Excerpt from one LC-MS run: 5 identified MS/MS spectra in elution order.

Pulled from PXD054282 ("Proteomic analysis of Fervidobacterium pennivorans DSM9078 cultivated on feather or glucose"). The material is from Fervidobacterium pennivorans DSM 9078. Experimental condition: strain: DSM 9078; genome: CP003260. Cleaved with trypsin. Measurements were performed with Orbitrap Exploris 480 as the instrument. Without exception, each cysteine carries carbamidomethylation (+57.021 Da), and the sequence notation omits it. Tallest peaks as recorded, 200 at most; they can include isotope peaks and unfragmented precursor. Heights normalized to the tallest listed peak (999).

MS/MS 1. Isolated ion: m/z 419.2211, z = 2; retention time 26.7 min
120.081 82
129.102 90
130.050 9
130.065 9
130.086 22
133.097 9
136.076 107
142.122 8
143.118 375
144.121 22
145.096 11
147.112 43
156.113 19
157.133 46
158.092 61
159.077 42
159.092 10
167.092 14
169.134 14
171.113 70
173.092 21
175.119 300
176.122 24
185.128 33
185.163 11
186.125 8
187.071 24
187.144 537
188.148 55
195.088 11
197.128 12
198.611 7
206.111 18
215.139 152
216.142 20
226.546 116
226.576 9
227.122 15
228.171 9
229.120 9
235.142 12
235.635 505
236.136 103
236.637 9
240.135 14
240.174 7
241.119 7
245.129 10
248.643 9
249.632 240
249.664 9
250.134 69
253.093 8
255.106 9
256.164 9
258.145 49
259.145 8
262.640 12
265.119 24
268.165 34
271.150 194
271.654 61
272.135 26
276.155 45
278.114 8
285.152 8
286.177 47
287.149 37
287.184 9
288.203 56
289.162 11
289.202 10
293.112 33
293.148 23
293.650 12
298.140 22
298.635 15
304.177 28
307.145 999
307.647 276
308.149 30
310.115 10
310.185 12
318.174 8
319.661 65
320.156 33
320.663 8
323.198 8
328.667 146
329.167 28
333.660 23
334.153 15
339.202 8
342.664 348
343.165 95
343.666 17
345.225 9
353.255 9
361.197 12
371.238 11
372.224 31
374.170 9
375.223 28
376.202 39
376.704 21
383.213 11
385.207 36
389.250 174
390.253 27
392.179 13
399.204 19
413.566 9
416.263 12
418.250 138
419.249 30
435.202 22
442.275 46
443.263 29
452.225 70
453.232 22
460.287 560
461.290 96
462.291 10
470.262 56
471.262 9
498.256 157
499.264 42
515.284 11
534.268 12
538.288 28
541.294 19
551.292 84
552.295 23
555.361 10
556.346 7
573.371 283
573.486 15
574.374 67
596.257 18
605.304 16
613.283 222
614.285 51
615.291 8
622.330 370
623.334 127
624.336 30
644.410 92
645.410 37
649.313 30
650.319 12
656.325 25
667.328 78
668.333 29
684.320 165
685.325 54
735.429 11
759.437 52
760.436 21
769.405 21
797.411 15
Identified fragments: 147.112 [y1] | 276.155 [y2] | 375.223 [y3] | 538.288 [y4] | 667.328 [y5] | 171.113 [b2] | 129.102 [y1-H2O] | 130.086 [y1-NH3] | 258.145 [y2-H2O] | 649.313 [y5-H2O] | 143.118 [a2] | 136.076 [immonium Y] | 144.121 [a2 isotope] | 259.145 [y2-H2O isotope] | 650.319 [y5-H2O isotope] | 668.333 [y5 isotope]
Possible identities:
  GIEYVEK: 90%

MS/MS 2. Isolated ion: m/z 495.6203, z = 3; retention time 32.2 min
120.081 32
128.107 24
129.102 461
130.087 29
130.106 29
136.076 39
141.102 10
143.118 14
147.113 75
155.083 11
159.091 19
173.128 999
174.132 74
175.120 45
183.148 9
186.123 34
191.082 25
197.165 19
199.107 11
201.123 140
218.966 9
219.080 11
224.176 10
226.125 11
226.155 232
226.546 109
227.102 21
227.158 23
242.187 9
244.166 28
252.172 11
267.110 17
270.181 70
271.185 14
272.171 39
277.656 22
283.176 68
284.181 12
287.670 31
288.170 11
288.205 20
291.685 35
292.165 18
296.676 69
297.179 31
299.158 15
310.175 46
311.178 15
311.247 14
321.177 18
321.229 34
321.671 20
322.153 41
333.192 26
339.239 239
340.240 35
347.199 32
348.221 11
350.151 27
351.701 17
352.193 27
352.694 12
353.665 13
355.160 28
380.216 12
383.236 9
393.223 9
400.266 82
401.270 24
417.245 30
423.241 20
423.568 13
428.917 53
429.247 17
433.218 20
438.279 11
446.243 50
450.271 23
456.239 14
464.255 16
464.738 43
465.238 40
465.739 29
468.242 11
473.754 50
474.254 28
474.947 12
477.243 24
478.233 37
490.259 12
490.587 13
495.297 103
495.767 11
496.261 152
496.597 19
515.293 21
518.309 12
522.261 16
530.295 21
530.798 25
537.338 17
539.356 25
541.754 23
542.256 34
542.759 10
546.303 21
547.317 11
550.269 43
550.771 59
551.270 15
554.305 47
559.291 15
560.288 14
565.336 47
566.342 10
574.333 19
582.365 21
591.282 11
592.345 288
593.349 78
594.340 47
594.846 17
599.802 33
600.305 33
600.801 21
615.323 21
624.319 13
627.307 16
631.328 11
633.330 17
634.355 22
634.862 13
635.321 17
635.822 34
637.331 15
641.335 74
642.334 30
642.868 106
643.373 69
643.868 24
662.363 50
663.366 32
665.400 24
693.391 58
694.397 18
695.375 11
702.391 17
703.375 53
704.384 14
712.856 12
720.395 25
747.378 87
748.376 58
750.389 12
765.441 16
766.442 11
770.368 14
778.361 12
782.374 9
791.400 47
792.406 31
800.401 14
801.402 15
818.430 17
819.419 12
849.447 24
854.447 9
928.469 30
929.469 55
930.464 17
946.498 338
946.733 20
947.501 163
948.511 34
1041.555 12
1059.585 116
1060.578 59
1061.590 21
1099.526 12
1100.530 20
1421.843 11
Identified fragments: 147.113 [y1] | 310.175 [y2] | 592.345 [y5] | 296.676 [y5²⁺] | 849.447 [y7] | 946.498 [y8] | 473.754 [y8²⁺] | 1059.585 [y9] | 530.295 [y9²⁺] | 594.340 [y10²⁺] | 642.868 [y11²⁺] | 428.917 [y11³⁺] | 201.123 [b2] | 539.356 [b5] | 270.181 [b5²⁺] | 129.102 [y1-H2O] | 130.087 [y1-NH3] | 292.165 [y2-H2O] | 703.375 [y6-NH3] | 352.193 [y6-NH3²⁺] | 929.469 [y8-NH3] | 634.355 [y11-NH3²⁺] | 515.293 [b10-H2O²⁺] | 173.128 [a2] | 155.083 [PG internal] | 186.123 [GK internal] | 199.107 [PE-CO internal] | 226.155 [PK internal] | 227.102 [PE internal] | 242.187 [KL internal] | 283.176 [PGK internal] | 339.239 [LPK internal] | 355.160 [PEQ internal] | 446.243 [PGKY internal] | 468.242 [LPEQ internal] | 565.336 [PKLPE internal] | 637.331 [PEQPGK internal] | 693.391 [PKLPEQ internal] | 136.076 [immonium Y] | 130.106 [y1-H2O isotope] | 174.132 [a2 isotope] | 227.158 [PK internal isotope] | 284.181 [PGK internal isotope] | 297.179 [y5²⁺ isotope] | 311.178 [y2 isotope] | 340.240 [LPK internal isotope] | 352.694 [y6-NH3²⁺ isotope] | 474.254 [y8²⁺ isotope] | 530.798 [y9²⁺ isotope] | 566.342 [PKLPE internal isotope] | 593.349 [y5 isotope] | 594.846 [y10²⁺ isotope] | 634.862 [y11-NH3²⁺ isotope] | 643.373 [y11²⁺ isotope] | 694.397 [PKLPEQ internal isotope] | 704.384 [y6-NH3 isotope] | 947.501 [y8 isotope] | 948.511 [y8 2nd isotope]
Possible identities:
  SLPKLPEQPGKYK: 99%
Looks chimeric with: REFISNVSHELR, 3+, precursor 496.26. Ions: 175.120 [y1] | 288.205 [y2] | 417.245 [y3] | 433.218 [b3] | 546.303 [b4] | 554.305 [y4] | 641.335 [y5] | 747.378 [b6] | 854.447 [y7]

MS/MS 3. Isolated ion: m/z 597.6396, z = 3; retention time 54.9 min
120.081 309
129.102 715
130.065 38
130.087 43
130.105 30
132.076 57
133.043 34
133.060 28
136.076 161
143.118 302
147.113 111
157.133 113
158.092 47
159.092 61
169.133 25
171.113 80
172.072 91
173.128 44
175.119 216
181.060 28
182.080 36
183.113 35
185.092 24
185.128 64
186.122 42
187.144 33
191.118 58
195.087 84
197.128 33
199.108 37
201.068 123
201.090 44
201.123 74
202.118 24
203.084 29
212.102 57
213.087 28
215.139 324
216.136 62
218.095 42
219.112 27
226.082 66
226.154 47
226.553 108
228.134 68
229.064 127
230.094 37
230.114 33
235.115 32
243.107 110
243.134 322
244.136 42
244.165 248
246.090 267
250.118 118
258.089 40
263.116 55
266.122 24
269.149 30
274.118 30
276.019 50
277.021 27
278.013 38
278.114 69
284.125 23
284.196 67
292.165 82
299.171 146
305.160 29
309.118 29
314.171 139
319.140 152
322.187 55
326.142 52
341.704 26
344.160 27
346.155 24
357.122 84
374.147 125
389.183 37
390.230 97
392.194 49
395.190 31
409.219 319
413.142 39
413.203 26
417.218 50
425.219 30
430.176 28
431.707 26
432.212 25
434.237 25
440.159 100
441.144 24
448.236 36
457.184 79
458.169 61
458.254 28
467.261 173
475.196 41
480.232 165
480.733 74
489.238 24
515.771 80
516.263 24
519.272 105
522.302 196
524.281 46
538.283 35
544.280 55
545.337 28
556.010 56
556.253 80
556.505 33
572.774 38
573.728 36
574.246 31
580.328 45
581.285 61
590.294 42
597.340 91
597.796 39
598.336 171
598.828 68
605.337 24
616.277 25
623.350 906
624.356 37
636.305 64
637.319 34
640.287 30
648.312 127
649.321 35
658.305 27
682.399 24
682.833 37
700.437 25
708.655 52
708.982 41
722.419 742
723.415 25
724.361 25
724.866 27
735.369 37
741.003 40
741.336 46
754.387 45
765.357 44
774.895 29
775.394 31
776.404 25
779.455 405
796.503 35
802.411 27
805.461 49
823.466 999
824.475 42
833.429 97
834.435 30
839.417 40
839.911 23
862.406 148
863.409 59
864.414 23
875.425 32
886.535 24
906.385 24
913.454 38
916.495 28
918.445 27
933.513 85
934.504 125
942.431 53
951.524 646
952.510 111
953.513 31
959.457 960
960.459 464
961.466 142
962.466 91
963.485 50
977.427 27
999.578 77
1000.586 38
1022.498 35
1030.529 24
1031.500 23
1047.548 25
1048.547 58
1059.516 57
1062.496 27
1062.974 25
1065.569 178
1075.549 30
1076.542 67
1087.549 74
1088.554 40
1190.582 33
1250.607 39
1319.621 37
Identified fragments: 175.119 [y1] | 489.238 [y4] | 636.305 [y5] | 765.357 [y6] | 862.406 [y7] | 431.707 [y7²⁺] | 959.457 [y8] | 480.232 [y8²⁺] | 1087.549 [y9] | 544.280 [y9²⁺] | 1250.607 [y10] | 682.833 [y11²⁺] | 774.895 [y13²⁺] | 839.417 [y14²⁺] | 243.134 [b2] | 314.171 [b3] | 158.092 [y1-NH3] | 201.090 [y3-NH3²⁺] | 942.431 [y8-NH3] | 735.369 [b13-H2O²⁺] | 215.139 [a2] | 299.171 [AIN internal] | 120.081 [immonium F] | 136.076 [immonium Y] | 244.136 [b2 isotope] | 432.212 [y7²⁺ isotope] | 480.733 [y8²⁺ isotope] | 775.394 [y13²⁺ isotope] | 839.911 [y14²⁺ isotope] | 863.409 [y7 isotope] | 864.414 [y7 2nd isotope] | 960.459 [y8 isotope] | 961.466 [y8 2nd isotope] | 962.466 [y8 3rd isotope] | 1088.554 [y9 isotope]
Possible identities:
  IEAINYKPPEFANER: 99%

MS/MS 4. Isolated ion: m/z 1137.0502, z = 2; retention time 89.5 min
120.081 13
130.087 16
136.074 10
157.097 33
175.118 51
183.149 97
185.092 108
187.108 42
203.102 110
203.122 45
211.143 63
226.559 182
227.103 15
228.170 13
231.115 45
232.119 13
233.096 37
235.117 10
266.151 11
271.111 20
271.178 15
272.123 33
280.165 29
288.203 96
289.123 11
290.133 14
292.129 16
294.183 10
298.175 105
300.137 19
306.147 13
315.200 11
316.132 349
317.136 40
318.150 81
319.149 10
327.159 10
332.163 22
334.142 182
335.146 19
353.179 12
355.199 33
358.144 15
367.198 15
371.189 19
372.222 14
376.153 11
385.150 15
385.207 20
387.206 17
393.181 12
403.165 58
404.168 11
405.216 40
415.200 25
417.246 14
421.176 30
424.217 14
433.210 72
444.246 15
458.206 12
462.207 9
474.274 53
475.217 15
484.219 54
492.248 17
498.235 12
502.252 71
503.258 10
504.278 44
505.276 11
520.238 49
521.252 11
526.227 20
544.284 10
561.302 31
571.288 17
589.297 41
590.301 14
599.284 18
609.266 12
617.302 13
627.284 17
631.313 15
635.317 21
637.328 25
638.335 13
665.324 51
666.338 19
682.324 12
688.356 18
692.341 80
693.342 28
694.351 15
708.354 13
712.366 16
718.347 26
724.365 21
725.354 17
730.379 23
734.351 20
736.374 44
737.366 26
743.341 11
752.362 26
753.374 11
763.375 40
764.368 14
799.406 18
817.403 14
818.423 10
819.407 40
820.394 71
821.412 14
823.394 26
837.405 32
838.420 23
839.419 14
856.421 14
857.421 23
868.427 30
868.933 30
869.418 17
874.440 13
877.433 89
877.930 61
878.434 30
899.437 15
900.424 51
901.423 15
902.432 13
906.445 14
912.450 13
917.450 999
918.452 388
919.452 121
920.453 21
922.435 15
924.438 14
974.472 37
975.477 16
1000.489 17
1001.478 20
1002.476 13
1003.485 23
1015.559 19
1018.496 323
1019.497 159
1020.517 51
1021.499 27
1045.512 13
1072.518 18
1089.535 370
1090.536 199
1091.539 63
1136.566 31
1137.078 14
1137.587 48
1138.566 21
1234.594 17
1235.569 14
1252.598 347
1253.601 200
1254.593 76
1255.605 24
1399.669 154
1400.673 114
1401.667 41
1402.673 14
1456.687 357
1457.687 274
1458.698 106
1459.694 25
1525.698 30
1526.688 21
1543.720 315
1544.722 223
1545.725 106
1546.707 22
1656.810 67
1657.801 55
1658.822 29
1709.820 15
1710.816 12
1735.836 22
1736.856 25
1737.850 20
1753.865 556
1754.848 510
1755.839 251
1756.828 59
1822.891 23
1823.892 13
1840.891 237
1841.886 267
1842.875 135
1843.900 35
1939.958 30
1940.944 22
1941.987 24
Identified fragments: 175.118 [y1] | 288.203 [y2] | 417.246 [y3] | 504.278 [y4] | 635.317 [y5] | 692.341 [y6] | 763.375 [y7] | 820.394 [y8] | 917.450 [y9] | 1018.496 [y10] | 1089.535 [y11] | 1252.598 [y12] | 1399.669 [y13] | 1456.687 [y14] | 1543.720 [y15] | 1656.810 [y16] | 1753.865 [y17] | 877.433 [y17²⁺] | 1840.891 [y18] | 1939.958 [y19] | 203.102 [b2] | 334.142 [b3] | 433.210 [b4] | 520.238 [b5] | 617.302 [b6] | 730.379 [b7] | 817.403 [b8] | 874.440 [b9] | 1021.499 [b10] | 271.178 [y2-NH3] | 899.437 [y9-H2O] | 900.424 [y9-NH3] | 1000.489 [y10-H2O] | 1001.478 [y10-NH3] | 1072.518 [y11-NH3] | 1234.594 [y12-H2O] | 1235.569 [y12-NH3] | 1525.698 [y15-H2O] | 1735.836 [y17-H2O] | 868.427 [y17-H2O²⁺] | 1822.891 [y18-H2O] | 185.092 [b2-H2O] | 316.132 [b3-H2O] | 415.200 [b4-H2O] | 599.284 [b6-H2O] | 712.366 [b7-H2O] | 799.406 [b8-H2O] | 856.421 [b9-H2O] | 1003.485 [b10-H2O] | 306.147 [a3] | 405.216 [a4] | 492.248 [a5] | 589.297 [a6] | 183.149 [PL-CO internal] | 187.108 [VS internal] | 203.122 [MV-CO internal] | 211.143 [PL internal] | 231.115 [MV internal] | 233.096 [TM internal] | 280.165 [SPL-H2O internal] | 292.129 [SGF internal] | 298.175 [SPL internal] | 300.137 [MVS-H2O internal] | 318.150 [MVS internal] | 332.163 [TMV internal] | 355.199 [PLSG internal] | 385.207 [SPLS internal] | 665.324 [PLSGFY internal] | 120.081 [immonium F] | 136.074 [immonium Y] | 232.119 [MV internal isotope] | 317.136 [b3-H2O isotope] | 335.146 [b3 isotope] | 590.301 [a6 isotope] | 693.342 [y6 isotope] | 694.351 [y6 2nd isotope] | 868.933 [y17-H2O²⁺ isotope] | 877.930 [y17²⁺ isotope] | 878.434 [y17²⁺ 2nd isotope] | 901.423 [y9-NH3 isotope] | 902.432 [y9-NH3 2nd isotope] | 918.452 [y9 isotope] | 919.452 [y9 2nd isotope] | 920.453 [y9 3rd isotope] | 1002.476 [y10-NH3 isotope] | 1019.497 [y10 isotope] | 1090.536 [y11 isotope] | 1091.539 [y11 2nd isotope] | 1253.601 [y12 isotope] | 1400.673 [y13 isotope] | 1401.667 [y13 2nd isotope] | 1402.673 [y13 3rd isotope] | 1457.687 [y14 isotope] | 1458.698 [y14 2nd isotope] | 1459.694 [y14 3rd isotope] | 1544.722 [y15 isotope] | 1545.725 [y15 2nd isotope] | 1657.801 [y16 isotope] | 1823.892 [y18-H2O isotope] | 1841.886 [y18 isotope] | 1842.875 [y18 2nd isotope]
Possible identities:
  TTMVSPLSGFYATPGAGMSEIR: 99%

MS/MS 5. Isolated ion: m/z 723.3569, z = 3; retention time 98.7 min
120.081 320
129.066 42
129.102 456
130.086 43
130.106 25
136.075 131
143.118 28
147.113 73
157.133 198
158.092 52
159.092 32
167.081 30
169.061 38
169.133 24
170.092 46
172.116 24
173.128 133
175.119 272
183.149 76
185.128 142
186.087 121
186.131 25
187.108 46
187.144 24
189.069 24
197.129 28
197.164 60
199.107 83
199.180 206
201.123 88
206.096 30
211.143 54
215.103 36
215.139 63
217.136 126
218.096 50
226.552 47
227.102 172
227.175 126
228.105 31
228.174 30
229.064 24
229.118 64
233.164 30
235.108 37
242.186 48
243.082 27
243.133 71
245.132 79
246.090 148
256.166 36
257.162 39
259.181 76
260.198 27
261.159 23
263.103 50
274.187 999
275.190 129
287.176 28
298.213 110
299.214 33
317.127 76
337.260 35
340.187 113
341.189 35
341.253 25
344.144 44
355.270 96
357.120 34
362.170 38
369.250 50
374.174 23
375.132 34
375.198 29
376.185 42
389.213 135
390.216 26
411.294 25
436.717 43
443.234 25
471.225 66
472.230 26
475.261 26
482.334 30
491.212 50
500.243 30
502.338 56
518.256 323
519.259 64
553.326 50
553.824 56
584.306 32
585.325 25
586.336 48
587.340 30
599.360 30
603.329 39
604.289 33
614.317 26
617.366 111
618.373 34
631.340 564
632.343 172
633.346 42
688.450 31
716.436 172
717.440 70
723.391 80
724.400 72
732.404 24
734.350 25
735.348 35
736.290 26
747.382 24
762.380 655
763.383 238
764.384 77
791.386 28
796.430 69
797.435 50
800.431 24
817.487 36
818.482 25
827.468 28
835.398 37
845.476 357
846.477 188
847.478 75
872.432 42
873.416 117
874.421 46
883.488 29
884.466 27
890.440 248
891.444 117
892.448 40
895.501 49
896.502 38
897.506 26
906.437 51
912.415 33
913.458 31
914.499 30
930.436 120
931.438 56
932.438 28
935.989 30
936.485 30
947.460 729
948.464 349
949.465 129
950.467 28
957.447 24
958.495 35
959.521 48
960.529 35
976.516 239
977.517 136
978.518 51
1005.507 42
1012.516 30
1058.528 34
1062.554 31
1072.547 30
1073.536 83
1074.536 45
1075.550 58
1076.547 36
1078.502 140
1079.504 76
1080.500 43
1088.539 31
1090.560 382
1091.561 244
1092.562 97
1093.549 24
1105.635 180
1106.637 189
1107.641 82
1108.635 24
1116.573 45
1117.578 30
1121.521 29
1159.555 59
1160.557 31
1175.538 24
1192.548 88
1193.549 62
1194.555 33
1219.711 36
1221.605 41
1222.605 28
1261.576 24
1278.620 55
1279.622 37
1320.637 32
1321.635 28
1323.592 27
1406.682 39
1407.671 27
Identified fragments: 175.119 [y1] | 274.187 [y2] | 389.213 [y3] | 518.256 [y4] | 631.340 [y5] | 762.380 [y6] | 890.440 [y7] | 947.460 [y8] | 1078.502 [y9] | 1192.548 [y10] | 1323.592 [y11] | 242.186 [b2] | 355.270 [b3] | 502.338 [b4] | 617.366 [b5] | 716.436 [b6] | 845.476 [b7] | 976.516 [b8] | 1090.560 [b9] | 1221.605 [b10] | 1278.620 [b11] | 1406.682 [b12] | 158.092 [y1-NH3] | 257.162 [y2-NH3] | 500.243 [y4-H2O] | 614.317 [y5-NH3] | 872.432 [y7-H2O] | 873.416 [y7-NH3] | 436.717 [y7-H2O²⁺] | 930.436 [y8-NH3] | 337.260 [b3-H2O] | 169.133 [b3-H2O²⁺] | 599.360 [b5-H2O] | 827.468 [b7-H2O] | 1072.547 [b9-H2O] | 1073.536 [b9-NH3] | 186.087 [GQ internal] | 187.108 [DV-CO internal] | 189.069 [MG internal] | 199.180 [LI-CO internal] | 201.123 [VE-CO internal] | 215.103 [DV internal] | 215.139 [LE-CO internal] | 217.136 [ML-CO internal] | 218.096 [MN-CO internal] | 227.175 [LI internal] | 229.118 [VE internal] | 233.164 [IF-CO internal] | 235.108 [FD-CO internal] | 243.133 [LE internal] | 245.132 [ML internal] | 246.090 [MN internal] | 261.159 [IF internal] | 263.103 [FD internal] | 317.127 [MGQ internal] | 344.144 [DVE internal] | 357.120 [EMN-H2O internal] | 362.170 [FDV internal] | 374.174 [MLE internal] | 375.132 [EMN internal] | 376.185 [IFD internal] | 491.212 [FDVE internal] | 120.081 [immonium F] | 275.190 [y2 isotope] | 390.216 [y3 isotope] | 519.259 [y4 isotope] | 618.373 [b5 isotope] | 632.343 [y5 isotope] | 633.346 [y5 2nd isotope] | 717.440 [b6 isotope] | 763.383 [y6 isotope] | 764.384 [y6 2nd isotope] | 846.477 [b7 isotope] | 847.478 [b7 2nd isotope] | 874.421 [y7-NH3 isotope] | 891.444 [y7 isotope] | 892.448 [y7 2nd isotope] | 931.438 [y8-NH3 isotope] | 932.438 [y8-NH3 2nd isotope] | 948.464 [y8 isotope] | 949.465 [y8 2nd isotope] | 950.467 [y8 3rd isotope] | 977.517 [b8 isotope] | 978.518 [b8 2nd isotope] | 1074.536 [b9-NH3 isotope] | 1079.504 [y9 isotope] | 1080.500 [y9 2nd isotope] | 1091.561 [b9 isotope] | 1092.562 [b9 2nd isotope] | 1193.549 [y10 isotope] | 1194.555 [y10 2nd isotope] | 1222.605 [b10 isotope] | 1279.622 [b11 isotope]
Possible identities:
  KLIFDVEMNMGQMLEDVR: 99%